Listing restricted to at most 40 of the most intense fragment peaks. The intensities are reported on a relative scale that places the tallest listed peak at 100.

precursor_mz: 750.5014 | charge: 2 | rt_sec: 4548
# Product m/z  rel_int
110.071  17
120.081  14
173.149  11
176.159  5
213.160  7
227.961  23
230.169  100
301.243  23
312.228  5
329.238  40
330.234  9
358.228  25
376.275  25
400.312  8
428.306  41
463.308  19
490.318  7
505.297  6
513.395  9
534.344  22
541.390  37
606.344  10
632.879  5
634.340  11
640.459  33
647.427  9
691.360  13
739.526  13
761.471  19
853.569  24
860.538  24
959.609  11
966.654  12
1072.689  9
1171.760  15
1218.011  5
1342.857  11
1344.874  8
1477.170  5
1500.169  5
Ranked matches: {"(tmt)-VVLVVNIASK(tmt)": "confident"}
Modifications: a TMT 6/10/11-plex tag on the N-terminus and a TMT 6/10/11-plex tag on K10
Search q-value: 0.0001
Measured neutral mass: 1498.988 Da
Peak identities: 213.160 internal-VL; 230.169 tag ion; 301.243 a1; 312.228 internal-VLV; 329.238 b1; 376.275 y1; 400.312 a2; 428.306 b2; 463.308 y2; 513.395 a3; 534.344 y3; 541.390 b3; 640.459 b4; 647.427 y4; 739.526 b5; 761.471 y5; 853.569 b6; 860.538 y6; 959.609 y7; 966.654 b7; 1072.689 y8; 1171.760 y9

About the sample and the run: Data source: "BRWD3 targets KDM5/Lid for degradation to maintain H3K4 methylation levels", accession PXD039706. In terms of species, the sample is from Drosophila melanogaster. Digest: trypsin. Spectra were recorded on Orbitrap Fusion using HCD fragmentation.